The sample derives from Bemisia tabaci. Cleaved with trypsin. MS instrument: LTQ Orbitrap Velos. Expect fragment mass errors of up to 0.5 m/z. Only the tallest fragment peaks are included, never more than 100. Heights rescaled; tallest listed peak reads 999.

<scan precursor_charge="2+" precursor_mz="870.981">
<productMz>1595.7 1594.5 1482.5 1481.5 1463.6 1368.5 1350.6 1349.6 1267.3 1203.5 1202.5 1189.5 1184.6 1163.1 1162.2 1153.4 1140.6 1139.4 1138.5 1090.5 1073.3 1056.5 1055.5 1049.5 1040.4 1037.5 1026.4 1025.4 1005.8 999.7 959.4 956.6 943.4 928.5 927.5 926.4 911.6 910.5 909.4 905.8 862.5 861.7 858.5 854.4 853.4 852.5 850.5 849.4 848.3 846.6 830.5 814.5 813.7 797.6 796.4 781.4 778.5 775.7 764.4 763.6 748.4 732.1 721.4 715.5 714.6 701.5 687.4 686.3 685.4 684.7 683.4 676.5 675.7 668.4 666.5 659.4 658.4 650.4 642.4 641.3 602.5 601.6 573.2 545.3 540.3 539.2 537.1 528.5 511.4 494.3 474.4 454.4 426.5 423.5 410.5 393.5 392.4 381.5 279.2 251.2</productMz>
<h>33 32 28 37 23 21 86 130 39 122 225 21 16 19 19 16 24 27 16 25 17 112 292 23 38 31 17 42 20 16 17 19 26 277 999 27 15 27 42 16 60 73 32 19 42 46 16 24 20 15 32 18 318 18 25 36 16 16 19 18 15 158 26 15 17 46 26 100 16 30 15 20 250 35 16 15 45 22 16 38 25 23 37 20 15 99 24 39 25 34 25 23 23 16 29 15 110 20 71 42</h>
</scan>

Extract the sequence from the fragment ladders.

The precursor is at m/z 870.981, its charge is 2+, and its neutral mass is 1739.947 Da.

The y series goes from the C-terminus, and its starting value is water plus a proton (19.018):
y(n) 474.4: +455.4 = an unresolved gap
y(n) 602.5: +128.1 = K/Q
y(n) 701.5: +99.0 = V
y(n) 830.5: +129.0 = E
y(n) 927.5: +97.0 = P
y(n) 1055.5: +128.0 = K/Q
y(n) 1202.5: +147.0 = F
y(n) 1349.6: +147.1 = F
Spacing between the final y ion and MH+: 391.4 = an unresolved gap

b series | from N-terminus | start H+ (1.007):
b2 279.2: +278.2 = possibly C(+45.99) + E, or D + Y, or F + M, or M + M(+15.99)
b3 392.4: +113.2 = L/I
b4 539.2: +146.8 = F
b5 686.3: +147.1 = F
b(n) 1040.4: +354.1 = an unresolved gap
b(n) 1139.4: +99.0 = V
b(n) 1368.5: +229.1 = possibly D + N, or K/Q + T
Gap from the last b ion to MH+ - H2O: 354.4 = an unresolved gap

Given the precursor mass, the b ion at 1368.5 and the y ion at 474.4 break bonds that are 100.9 apart: T

Together the steps give [278.2]LFF(K/Q)PEV(K/Q)T[354.4], with each open stretch written as its mass. L stands for leucine or isoleucine, which have the same mass.

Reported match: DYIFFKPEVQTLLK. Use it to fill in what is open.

DY accounts for the 278.2 gap (calc. 278.090).
LLK accounts for the 354.4 gap (calc. 354.263).
Peptide mass: 1739.950 Da (calculated).

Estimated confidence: 99%
Ions assigned: 251.2 a2; 279.2 b2; 392.4 b3; 393.5 b3 isotope; 474.4 y4; 511.4 a4; 528.5 y9^2+; 539.2 b4; 540.3 b4 isotope; 602.5 y5; 658.4 a5; 668.4 b5-H2O; 675.7 y11^2+; 686.3 b5; 687.4 b5 isotope; 701.5 y6; 732.1 y12^2+; 796.4 b6-H2O; 813.7 y13^2+; 830.5 y7; 909.4 y8-H2O; 927.5 y8; 928.5 y8 isotope; 1037.5 y9-H2O; 1040.4 b8; 1055.5 y9; 1056.5 y9 isotope; 1139.4 b9; 1140.6 b9 isotope; 1202.5 y10; 1203.5 y10 isotope; 1349.6 y11; 1368.5 b11; 1463.6 b12-H2O